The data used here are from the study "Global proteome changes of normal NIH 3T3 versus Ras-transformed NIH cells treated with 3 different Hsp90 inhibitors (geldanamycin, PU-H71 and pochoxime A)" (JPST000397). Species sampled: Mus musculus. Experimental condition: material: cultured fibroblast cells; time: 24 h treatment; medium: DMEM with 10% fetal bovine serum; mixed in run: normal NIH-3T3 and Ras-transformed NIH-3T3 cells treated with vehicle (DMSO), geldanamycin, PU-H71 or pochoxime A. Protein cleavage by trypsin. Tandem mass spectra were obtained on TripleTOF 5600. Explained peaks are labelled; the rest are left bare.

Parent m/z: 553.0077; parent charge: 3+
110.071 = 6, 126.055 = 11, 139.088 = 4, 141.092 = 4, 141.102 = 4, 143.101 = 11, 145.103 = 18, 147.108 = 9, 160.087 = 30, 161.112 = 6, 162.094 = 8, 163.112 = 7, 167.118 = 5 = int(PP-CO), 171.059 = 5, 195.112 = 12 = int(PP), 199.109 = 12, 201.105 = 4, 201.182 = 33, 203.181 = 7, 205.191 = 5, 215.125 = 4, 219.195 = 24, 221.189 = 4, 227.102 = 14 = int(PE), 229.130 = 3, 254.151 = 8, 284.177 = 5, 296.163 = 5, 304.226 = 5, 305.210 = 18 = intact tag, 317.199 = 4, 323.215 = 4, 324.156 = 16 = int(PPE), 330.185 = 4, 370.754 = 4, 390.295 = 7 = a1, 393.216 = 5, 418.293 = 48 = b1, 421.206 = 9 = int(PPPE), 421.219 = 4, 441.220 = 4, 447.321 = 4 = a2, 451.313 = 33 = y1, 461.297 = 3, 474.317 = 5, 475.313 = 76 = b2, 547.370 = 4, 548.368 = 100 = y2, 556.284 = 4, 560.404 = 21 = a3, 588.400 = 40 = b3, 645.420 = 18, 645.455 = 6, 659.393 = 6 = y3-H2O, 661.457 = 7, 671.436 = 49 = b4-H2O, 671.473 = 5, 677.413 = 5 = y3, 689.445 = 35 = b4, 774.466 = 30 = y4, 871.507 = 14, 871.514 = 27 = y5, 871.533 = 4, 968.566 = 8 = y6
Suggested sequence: (itraq8)-LGLTPPPEPK(itraq8) (very strong, 99%)
Modifications: an iTRAQ 8-plex tag on the N-terminus and an iTRAQ 8-plex tag on K10; Chemical formula: C63[13C]14H129N17[15N]2O20; Theoretical neutral mass: 1656.0072 Da; Precursor mass error: -3.6 ppm; Intensity explained: 62%; Bond coverage: 9 of 9; Source protein: U4/U6 small nuclear ribonucleoprotein Prp3 (Prpf3, Q922U1); Protein positions: 466-475